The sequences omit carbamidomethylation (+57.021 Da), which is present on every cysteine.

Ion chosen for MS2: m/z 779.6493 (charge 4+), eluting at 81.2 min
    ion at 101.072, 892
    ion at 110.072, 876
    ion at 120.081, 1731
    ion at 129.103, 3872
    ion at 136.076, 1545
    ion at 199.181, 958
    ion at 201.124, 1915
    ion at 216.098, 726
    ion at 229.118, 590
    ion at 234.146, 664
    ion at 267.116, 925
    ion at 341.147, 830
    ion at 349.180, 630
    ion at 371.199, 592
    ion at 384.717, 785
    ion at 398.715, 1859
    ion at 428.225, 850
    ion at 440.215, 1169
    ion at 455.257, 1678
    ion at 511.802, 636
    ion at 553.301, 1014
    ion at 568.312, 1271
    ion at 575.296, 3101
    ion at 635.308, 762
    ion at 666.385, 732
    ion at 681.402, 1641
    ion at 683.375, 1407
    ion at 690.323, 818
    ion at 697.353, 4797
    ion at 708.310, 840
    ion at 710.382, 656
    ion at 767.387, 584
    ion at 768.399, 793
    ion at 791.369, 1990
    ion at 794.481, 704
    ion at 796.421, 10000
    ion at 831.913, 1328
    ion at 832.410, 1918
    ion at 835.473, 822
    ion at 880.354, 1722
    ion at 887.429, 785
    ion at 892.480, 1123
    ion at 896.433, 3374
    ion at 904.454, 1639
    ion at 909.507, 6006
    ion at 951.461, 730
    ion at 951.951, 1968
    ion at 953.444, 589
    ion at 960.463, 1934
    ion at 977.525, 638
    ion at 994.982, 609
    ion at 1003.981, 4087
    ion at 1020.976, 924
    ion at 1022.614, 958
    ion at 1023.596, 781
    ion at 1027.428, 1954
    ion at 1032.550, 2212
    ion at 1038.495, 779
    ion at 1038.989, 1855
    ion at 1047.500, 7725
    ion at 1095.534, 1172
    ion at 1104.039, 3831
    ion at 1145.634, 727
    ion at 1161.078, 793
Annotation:
234.146,y2
428.225,y4
575.296,y5
690.323,y6
791.369,y7
904.454,y8
1032.550,y9
1145.634,y10
767.387,y13++
831.913,y14++
896.433,y15++
960.463,y16++
1003.981,y17++
1047.500,y18++
1104.039,y19++
229.118,b2
697.353,b6
349.180,b6++
796.421,b7
398.715,b7++
909.507,b8
455.257,b8++
511.802,b9++
129.103,y1-H2O
887.429,y8-NH3
951.461,y16-H2O++
951.951,y16-NH3++
994.982,y17-H2O++
1038.495,y18-H2O++
1038.989,y18-NH3++
1095.534,y19-NH3++
892.480,b8-NH3
201.124,a2
216.098,int SQ
341.147,int PEN
440.215,int PENV
553.301,int PENVL
666.385,int PENVLL
101.072,imm Q
110.072,imm H
120.081,imm F
832.410,y14++ 13C
Sequence: DLKPENVLLSSQEEDCLIKITDFGHSK [confident, 99%]
Modifications: only the fixed ones
Calculated mass: 3114.5543 Da
Matched intensity: 80%
From protein: Serine/threonine-protein kinase Chk2 (CHEK2, O96017)
Position in protein: 347-373
Taxon: Homo sapiens
Precursor neutral mass: 3114.568 Da

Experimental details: Sample source (organism): Homo sapiens. Sample conditions: extract: whole proteome; method: triplex SILAC (light/medium/heavy), basic reversed-phase fractionation, Q Exactive; silac mix: light DMSO, medium lenalidomide 1 uM, heavy lenalidomide 10 uM; fraction: 12. The protease here was trypsin. The data were collected using HCD fragmentation.